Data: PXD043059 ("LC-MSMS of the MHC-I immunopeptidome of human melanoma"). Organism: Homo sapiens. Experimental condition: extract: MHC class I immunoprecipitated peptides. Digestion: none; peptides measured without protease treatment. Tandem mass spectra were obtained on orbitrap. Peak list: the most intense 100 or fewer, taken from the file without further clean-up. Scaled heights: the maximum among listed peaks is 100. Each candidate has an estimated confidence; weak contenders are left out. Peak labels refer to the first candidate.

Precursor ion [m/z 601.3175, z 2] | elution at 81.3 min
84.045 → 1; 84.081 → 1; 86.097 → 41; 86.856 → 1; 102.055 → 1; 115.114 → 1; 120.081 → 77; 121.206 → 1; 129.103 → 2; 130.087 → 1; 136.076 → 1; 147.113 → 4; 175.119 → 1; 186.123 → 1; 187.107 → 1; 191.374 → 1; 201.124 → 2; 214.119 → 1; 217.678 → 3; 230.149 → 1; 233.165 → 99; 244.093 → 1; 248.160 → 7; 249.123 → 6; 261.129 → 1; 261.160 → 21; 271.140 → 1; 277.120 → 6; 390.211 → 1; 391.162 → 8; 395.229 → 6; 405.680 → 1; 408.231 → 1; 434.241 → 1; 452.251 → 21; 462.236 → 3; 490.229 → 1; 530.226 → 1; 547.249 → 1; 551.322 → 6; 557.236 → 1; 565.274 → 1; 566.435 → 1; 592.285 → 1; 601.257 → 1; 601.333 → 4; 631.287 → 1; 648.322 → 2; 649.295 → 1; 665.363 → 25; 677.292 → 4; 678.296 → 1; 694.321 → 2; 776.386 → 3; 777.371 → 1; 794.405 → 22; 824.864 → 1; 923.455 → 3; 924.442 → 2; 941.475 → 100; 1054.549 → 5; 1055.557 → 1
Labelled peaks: y1+ (147.113) | y2+ (248.160) | y3+ (395.229) | y4+ (452.251) | y5+ (551.322) | y6+ (665.363) | y7+ (794.405) | y8+ (941.475) | y9+ (1054.549) | b2+ (261.160) | b3+ (408.231) | y1-H2O+ (129.103) | y1-NH3+ (130.087) | y2-H2O+ (230.149) | y4-H2O+ (434.241) | y7-NH3+ (777.371) | y8-H2O+ (923.455) | y8-NH3+ (924.442) | y8-H2O++ (462.236) | a2+ (233.165) | int NV-CO (186.123) | int NV (214.119) | int EN (244.093) | int FT (249.123) | int NVG (271.140) | int FE (277.120) | int FEN (391.162) | int FENV (490.229) | E-H2O immonium (84.045) | K-NH3 immonium (84.081) | L/I immonium (86.097) | E immonium (102.055) | F immonium (120.081) | y9+ M+1 (1055.557)
Peptide matches: {"FIFENVGFTK": "high, 99%"}
Modifications: none
Theoretical neutral mass: 1200.6179 Da
Error: +2.1 ppm
Intensity explained: 93%
Bonds covered: 9 of 9
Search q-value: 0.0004
Neutral mass: 1200.620 Da
Residues the ladder does not order: none